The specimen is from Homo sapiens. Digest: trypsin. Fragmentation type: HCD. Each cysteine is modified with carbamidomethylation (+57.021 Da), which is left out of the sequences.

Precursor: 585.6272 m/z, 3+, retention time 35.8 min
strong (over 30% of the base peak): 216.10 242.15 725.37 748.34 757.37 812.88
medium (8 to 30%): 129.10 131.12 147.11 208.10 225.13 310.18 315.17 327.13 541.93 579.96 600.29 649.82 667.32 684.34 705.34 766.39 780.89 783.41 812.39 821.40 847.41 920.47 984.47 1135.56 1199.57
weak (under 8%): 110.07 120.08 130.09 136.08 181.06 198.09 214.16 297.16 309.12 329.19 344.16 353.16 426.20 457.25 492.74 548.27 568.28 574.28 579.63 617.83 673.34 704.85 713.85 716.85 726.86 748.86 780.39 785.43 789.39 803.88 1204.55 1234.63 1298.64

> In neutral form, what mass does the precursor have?
With 1.00728 as the proton mass, (m/z − 1.00728) × 3 = 1753.860 Da.

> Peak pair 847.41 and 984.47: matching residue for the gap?
Spacing 137.06 -> histidine (H), residue mass 137.06.

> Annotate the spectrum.
147.11 [y1], 310.18 [y2], 748.34 [y6], 847.41 [y7], 984.47 [y8], 492.74 [y8 2+], 1199.57 [y10], 600.29 [y10 2+], 713.85 [y12 2+], 757.37 [y13 2+], 821.40 [y14 2+], 242.15 [b2], 329.19 [b3], 457.25 [b4], 1298.64 [b12], 649.82 [b12 2+], 129.10 [y1-H2O], 130.09 [y1-NH3], 684.34 [y6-CH4SO], 783.41 [y7-CH4SO], 920.47 [y8-CH4SO], 1135.56 [y10-CH4SO], 568.28 [y10-CH4SO 2+], 1234.63 [y11-CH4SO], 704.85 [y12-H2O 2+], 705.34 [y12-NH3 2+], 725.37 [y13-CH4SO 2+], 748.86 [y13-NH3 2+], 789.39 [y14-CH4SO 2+], 812.39 [y14-H2O 2+], 812.88 [y14-NH3 2+], 225.13 [b2-NH3], 214.16 [a2], 579.63 [precursor-H2O 3+], 198.09 [QS-H2O internal], 216.10 [QS internal], 297.16 [SQV-H2O internal], 315.17 [SQV internal], 344.16 [QSQ internal], 353.16 [SQH internal], 110.07 [H immonium], 120.08 [F immonium], 136.08 [Y immonium]

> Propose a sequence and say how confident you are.
IQSQVSQHVGSM(ox)FYK [0.99]

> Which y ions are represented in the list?
y1, y2, y6, y7, y8, y10, y12, y13 and y14.

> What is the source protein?
Sterile alpha motif domain-containing protein 7 (SAMD7, Q7Z3H4), residues 381 to 395.

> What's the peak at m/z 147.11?
m/z 147.11 is identified as y1, representing the last residue (K), charge 1+.